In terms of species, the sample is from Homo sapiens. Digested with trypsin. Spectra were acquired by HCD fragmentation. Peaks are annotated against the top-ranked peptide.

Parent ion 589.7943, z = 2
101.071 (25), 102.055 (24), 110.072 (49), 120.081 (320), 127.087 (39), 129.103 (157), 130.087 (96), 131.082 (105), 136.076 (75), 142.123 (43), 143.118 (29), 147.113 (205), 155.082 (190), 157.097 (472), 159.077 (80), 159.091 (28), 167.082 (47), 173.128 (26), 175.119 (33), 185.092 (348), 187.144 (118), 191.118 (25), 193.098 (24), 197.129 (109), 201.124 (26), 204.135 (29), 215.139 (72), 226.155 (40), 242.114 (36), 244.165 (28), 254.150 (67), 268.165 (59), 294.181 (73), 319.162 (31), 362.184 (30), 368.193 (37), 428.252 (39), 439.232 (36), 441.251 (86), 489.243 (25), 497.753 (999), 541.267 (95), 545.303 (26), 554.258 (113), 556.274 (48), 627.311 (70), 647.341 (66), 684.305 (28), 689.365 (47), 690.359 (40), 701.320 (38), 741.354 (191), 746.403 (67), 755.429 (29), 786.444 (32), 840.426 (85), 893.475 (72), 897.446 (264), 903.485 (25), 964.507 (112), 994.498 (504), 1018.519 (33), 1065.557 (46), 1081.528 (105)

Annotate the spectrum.
120.081  F immonium
127.087  internal-PG-CO
129.103  y1-H2O
130.087  y1-NH3
147.113  y1
155.082  internal-PG
157.097  a2
167.082  b2-H2O
185.092  b2
242.114  internal-SPG
254.150  a3
294.181  y2
368.193  internal-PGVN
439.232  internal-PGVNA
441.251  y3
489.243  y9-NH3^2
497.753  y9^2
541.267  y10^2
554.258  internal-PGVNAD
556.274  y4
627.311  y5
741.354  y6
840.426  y7
897.446  y8
994.498  y9
1081.528  y10

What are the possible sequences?
1. PSPGVNADFFK (0.99)